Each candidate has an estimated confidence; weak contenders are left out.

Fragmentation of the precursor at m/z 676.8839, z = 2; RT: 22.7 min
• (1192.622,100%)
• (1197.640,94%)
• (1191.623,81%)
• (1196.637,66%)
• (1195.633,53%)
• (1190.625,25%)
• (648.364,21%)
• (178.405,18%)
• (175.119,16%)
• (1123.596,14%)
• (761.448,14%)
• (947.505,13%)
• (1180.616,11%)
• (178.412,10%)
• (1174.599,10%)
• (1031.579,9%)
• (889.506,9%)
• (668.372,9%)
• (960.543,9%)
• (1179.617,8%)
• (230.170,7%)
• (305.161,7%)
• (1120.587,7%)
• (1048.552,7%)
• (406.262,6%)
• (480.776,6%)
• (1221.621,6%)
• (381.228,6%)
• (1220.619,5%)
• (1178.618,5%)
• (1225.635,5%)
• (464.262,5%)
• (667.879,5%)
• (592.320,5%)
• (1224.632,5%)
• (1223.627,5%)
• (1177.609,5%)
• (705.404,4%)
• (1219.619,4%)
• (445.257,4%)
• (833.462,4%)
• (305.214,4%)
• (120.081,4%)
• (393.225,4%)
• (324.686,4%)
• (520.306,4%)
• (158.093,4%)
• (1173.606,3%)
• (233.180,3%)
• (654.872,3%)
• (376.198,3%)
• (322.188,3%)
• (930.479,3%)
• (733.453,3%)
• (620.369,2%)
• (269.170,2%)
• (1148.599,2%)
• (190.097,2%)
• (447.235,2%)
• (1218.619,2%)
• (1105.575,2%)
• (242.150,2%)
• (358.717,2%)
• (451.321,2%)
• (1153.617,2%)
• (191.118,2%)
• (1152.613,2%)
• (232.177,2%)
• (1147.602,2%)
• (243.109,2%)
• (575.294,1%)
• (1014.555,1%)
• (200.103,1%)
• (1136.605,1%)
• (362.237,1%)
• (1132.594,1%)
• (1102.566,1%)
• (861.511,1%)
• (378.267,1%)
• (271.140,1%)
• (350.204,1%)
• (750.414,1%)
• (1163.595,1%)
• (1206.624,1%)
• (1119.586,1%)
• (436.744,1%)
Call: [TMTpro]-TNQIQAAFR
Confidence: 99%
Competing matches: -
Calculated monoisotopic mass: 1351.7533 Da | Mass error: -0.0 ppm | Intensity explained: 22% | Cleavages seen: 8 of 8 | Protein: Small ribosomal subunit protein uS2 (RPSA, P08865) | Specificity: one end was not made by the enzyme | Order taken from the database: none
Marked peaks: imm F (120.081); y1-NH3 (158.093); y1 (175.119); internal-QAA (271.140); y2-NH3 (305.161); tag ion (305.214); y2 (322.188); y3-NH3 (376.198); a1 (378.267); y3 (393.225); b1 (406.262); y4-NH3 (447.235); y4 (464.262); b2 (520.306); y5-NH3 (575.294); y5 (592.320); a3 (620.369); b3 (648.364); parent-H2O++ (667.879); parent-NH3++ (668.372); y6 (705.404); a4 (733.453); b4 (761.448); y7 (833.462); a5 (861.511); b5 (889.506); y8-NH3 (930.479); y8 (947.505); b6 (960.543); b7-NH3 (1014.555); b7 (1031.579)

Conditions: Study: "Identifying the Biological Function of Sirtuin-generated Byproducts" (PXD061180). Sample source (organism): Homo sapiens. The sample: strain: HCT116; material: cell lysate; extract: soluble fraction after 48-58 °C heat gradient; multiplexed treatments: water control, O-acetyl-ADP-ribose, ADP-ribose, nicotinamide, NAD, AMP (1 mM each). Enzyme: trypsin. Fragmentation was carried out by HCD, with Orbitrap Fusion Lumos as the instrument.